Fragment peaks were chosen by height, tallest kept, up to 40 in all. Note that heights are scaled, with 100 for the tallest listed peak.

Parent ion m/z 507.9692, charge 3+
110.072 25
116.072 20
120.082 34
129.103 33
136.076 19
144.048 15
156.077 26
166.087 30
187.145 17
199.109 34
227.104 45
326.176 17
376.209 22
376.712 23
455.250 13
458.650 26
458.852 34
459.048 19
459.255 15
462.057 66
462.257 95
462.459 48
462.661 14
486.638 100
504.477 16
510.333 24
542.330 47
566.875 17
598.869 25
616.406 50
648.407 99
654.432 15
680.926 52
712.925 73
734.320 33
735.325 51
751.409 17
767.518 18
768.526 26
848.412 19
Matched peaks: 542.330 y9²⁺ | 598.869 y10²⁺ | 648.407 y11²⁺ | 712.925 y12²⁺ | 227.104 b2 | 326.176 b3 | 510.333 y9-CH4SO²⁺ | 566.875 y10-CH4SO²⁺ | 616.406 y11-CH4SO²⁺ | 680.926 y12-CH4SO²⁺ | 199.109 a2 | 486.638 prec-CH4SO³⁺
Assignment: PEVLPKPRM(ox)RGLL (fairly confident)
Modified residues: oxidation on M9 | Theoretical neutral mass: 1520.8861 Da | Error: -0.2 ppm | Backbone bonds with an ion: 4 of 12 | From protein: Cytochrome c oxidase subunit 6C (COX6C, P09669) | Position in protein: 3-15 | Protein's organism: Homo sapiens | Neutral mass: 1520.886 Da | Termini: one end was not made by the enzyme | Order taken from the database: P5-L13

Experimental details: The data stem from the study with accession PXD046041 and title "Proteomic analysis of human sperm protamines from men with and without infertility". The sample comes from Homo sapiens. Experimental condition: material: sperm; extract: acid-extracted protamines, gel bands of protamine 1 and 2. The digestion used chymotrypsin. MS instrument: Orbitrap Fusion Lumos.